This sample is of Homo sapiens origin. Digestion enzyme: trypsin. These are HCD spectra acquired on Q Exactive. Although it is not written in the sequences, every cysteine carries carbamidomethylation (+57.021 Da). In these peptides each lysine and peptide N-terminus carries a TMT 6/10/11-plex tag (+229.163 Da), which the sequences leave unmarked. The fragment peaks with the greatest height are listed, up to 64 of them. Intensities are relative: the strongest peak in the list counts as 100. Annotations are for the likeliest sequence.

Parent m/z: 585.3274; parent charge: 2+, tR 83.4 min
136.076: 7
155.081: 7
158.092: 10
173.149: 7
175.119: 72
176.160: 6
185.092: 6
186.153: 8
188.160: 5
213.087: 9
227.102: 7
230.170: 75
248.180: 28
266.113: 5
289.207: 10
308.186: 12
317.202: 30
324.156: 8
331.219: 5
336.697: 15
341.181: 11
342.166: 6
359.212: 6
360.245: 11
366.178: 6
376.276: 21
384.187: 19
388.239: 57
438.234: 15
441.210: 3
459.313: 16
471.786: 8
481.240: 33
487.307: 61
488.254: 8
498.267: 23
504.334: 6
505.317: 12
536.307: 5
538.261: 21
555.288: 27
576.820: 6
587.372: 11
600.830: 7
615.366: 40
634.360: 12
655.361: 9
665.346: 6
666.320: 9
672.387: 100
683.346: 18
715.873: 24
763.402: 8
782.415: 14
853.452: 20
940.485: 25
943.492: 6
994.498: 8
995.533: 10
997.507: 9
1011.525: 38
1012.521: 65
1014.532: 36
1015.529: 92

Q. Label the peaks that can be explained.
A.
- y1 +R, 175.119
- y4 +PPE, 498.267
- y5 +G, 555.288
- y6 +Q, 683.346
- y7 +V, 782.415
- y8 +A, 853.452
- b1 +S, 317.202
- b2 +A, 388.239
- b3 +V, 487.307
- b4 +Q, 615.366
- b5 +G, 672.387
- b8 +PPE, 995.533
- y1-NH3, 158.092
- y3-NH3, 384.187
- y4-NH3, 481.240
- y5-NH3, 538.261
- y6-NH3, 666.320
- b5-NH3, 655.361
- a1, 289.207
- a2, 360.245
- a3, 459.313
- a4, 587.372
- GP internal, 155.081
- PE internal, 227.102
- PPE internal, 324.156
- tag ion, 230.170

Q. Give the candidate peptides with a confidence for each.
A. {"SAVQGPPER": "99%"}

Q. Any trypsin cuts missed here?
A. Zero missed sites.